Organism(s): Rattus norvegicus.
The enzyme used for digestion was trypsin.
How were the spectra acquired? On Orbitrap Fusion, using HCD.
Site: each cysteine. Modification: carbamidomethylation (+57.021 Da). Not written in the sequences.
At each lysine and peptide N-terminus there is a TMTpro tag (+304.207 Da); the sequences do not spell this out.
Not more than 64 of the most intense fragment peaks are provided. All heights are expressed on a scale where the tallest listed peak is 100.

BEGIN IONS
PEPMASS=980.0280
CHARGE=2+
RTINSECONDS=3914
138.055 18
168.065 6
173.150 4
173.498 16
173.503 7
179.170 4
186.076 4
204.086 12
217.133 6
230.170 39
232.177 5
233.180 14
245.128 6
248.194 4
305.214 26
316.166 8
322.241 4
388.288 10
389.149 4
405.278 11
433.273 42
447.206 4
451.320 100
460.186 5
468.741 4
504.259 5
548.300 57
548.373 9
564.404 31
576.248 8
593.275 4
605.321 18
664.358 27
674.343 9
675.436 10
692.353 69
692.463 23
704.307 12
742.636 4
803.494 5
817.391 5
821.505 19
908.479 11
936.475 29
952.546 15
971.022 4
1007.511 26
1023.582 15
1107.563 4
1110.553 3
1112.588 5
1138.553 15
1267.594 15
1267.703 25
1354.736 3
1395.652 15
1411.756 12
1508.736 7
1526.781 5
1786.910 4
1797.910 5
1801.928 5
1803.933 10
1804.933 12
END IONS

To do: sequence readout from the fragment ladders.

The uncharged mass of the precursor at m/z 980.0280 (2+) is 1958.041 Da.

y series, C-terminal residue first, counted from water plus a proton (19.018):
y1 451.320: +432.302 = K(+304.21)
y2 564.404: +113.084 = L/I
y3 692.463: +128.059 = Q
y4 821.505: +129.042 = E
y5 952.546: +131.041 = M
y6 1023.582: +71.036 = A
y8 1267.703: +244.121 = a gap that could be F + P, or L/I + M
y9 1354.736: +87.033 = S
y10 1411.756: +57.020 = G
y11 1526.781: +115.025 = D
Remainder from the last y ion to MH+: 432.27 = Q with the terminal +304.21

From the N-terminus, the b series, with one proton (1.007) as its origin:
b1 433.273: +432.266 = Q with the terminal +304.21
b2 548.300: +115.027 = D
b3 605.321: +57.021 = G
b4 692.353: +87.032 = S
b6 936.475: +244.122 = a gap that could be F + P, or L/I + M
b7 1007.511: +71.036 = A
b8 1138.553: +131.042 = M
b9 1267.594: +129.041 = E
b10 1395.652: +128.058 = Q
b11 1508.736: +113.084 = L/I
Beyond the last b ion, up to the whole peptide (MH+, less water): 432.30 = K(+304.21)

Putting the steps together: QDGS[244.122]AMEQLK. This is not a full sequence. I and L are not distinguished.

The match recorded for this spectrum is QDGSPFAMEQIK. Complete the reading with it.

Gap 244.122 -> PF (244.121)
Its calculated mass is 1958.043 Da, and the precursor gives 1958.041.

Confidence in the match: very strong
Explained peaks: 451.320 is y(1); 564.404 is y(2); 692.463 is y(3); 821.505 is y(4); 952.546 is y(5); 1023.582 is y(6); 1267.703 is y(8); 1354.736 is y(9); 1411.756 is y(10); 1526.781 is y(11); 433.273 is b(1); 548.300 is b(2); 605.321 is b(3); 692.353 is b(4); 936.475 is b(6); 1007.511 is b(7); 1138.553 is b(8); 1267.594 is b(9); 1395.652 is b(10); 1508.736 is b(11); 675.436 is y(3)-NH3; 803.494 is y(4)-H2O; 674.343 is b(4)-H2O; 405.278 is a(1); 664.358 is a(4); 908.479 is a(6); 1110.553 is a(8); 971.022 is precursor-H2O²⁺; 217.133 is int(PF-CO); 245.128 is int(PF); 316.166 is int(PFA); 389.149 is int(MEQ); 447.206 is int(PFAM); 460.186 is int(AMEQ); 576.248 is int(PFAME); 704.307 is int(PFAMEQ); 305.214 is cleaved tag